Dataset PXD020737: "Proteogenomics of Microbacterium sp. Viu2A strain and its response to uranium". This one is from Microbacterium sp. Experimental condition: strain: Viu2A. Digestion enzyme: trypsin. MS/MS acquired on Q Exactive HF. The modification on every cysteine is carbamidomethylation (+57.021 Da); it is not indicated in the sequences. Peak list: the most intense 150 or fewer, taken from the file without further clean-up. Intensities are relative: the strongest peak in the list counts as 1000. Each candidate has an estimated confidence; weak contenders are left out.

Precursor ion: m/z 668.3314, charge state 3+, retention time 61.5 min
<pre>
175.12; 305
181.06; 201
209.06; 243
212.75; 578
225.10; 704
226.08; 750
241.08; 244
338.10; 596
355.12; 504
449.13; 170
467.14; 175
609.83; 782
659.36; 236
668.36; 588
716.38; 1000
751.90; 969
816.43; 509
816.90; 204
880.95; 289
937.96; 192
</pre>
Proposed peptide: QNEEANVALETATEATRR
Chance of being right: 0.90
Modified residues: none
Chemical formula: C80H135N27O33
Theoretical neutral mass: 2001.9716 Da
Explained intensity: 68%
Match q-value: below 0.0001
Protein: Uncharacterized protein (NMQ05_11275, A0ACD4B225)
Protein positions: 195-212
Precursor neutral mass: 2001.972 Da
Explained peaks:
716.38 y(13)++
751.90 y(14)++
609.83 y(11)++
226.08 b(2)-NH3
225.10 b(2)-H2O
816.43 y(15)++
355.12 b(3)-NH3
175.12 y(1)
880.95 y(16)++
659.36 y(12)++
937.96 y(17)++